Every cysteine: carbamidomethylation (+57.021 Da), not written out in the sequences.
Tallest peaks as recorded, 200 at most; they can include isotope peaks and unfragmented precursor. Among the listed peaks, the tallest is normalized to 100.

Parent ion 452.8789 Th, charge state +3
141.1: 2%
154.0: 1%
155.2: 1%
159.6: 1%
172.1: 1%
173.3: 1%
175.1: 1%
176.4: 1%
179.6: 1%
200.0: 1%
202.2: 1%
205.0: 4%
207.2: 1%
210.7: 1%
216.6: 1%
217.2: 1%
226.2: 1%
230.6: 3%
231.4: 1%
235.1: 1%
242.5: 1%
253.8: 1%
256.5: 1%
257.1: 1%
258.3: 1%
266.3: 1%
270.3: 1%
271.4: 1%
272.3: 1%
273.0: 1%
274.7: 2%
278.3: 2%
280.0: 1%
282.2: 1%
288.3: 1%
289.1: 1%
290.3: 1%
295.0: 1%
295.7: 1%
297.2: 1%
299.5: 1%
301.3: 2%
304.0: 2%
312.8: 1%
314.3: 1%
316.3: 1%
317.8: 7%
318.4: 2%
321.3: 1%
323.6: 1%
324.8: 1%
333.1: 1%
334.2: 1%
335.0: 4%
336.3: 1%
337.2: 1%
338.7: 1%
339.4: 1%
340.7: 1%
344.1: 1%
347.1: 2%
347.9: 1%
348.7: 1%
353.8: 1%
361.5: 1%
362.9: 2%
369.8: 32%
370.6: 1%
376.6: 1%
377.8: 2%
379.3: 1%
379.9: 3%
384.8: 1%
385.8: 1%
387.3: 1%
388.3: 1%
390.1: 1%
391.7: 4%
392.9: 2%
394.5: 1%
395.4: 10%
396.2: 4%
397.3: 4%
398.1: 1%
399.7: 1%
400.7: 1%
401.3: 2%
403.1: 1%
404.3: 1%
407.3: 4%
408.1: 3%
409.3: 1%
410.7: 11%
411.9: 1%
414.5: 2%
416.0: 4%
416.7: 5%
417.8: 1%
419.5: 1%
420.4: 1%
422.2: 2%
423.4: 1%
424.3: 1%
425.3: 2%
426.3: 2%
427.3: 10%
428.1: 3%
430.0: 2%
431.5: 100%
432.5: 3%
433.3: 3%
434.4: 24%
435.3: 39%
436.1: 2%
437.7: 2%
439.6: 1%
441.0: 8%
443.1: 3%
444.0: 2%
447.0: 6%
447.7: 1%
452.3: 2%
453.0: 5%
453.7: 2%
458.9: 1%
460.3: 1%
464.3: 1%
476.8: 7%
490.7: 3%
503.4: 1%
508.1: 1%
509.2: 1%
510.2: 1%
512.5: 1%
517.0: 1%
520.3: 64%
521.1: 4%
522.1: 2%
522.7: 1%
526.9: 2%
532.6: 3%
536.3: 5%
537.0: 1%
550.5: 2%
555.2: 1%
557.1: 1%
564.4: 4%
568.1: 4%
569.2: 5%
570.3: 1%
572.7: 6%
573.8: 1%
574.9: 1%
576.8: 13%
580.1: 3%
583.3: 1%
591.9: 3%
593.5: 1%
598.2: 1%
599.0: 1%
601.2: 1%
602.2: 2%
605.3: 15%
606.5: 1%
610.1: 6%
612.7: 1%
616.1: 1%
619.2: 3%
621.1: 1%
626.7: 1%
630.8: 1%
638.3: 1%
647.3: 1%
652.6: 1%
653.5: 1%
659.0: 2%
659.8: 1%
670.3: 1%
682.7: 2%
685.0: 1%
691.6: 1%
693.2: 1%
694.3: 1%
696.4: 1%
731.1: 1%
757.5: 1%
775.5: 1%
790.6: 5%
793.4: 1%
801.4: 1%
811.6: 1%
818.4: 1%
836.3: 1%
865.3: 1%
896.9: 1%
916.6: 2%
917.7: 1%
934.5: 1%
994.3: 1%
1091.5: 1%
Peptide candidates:
* M[+15.9949]GISVDYDRER, 0.99
Modifications: oxidation on M1
Chemical formula: C55H89N17O21S
Theoretical neutral mass: 1355.6140 Da
Matched intensity: 26%
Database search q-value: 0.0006
Protein's organism: Trichococcus patagoniensis
Residues the ladder does not order: R9-E10
Marked peaks: 230.6 y3++, 369.8 y5++, 427.3 y6++, 476.8 y7++, 520.3 y8++, 576.8 y9++, 605.3 y10++, 205.0 b2, 619.2 b6, 391.7 b7++, 591.9 b10++

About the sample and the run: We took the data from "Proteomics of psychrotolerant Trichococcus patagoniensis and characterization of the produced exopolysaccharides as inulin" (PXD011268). This one is from Trichococcus patagoniensis. The sample: strain: DSM 18806T; material: cells; treatment: growth at 30 °C; extract: French press lysate, in-gel tryptic digest; fraction: gel slice a. Peptides were generated by digestion with trypsin. Data were collected with CID fragmentation on LTQ Orbitrap. Fragment m/z values are accurate only to about 0.5.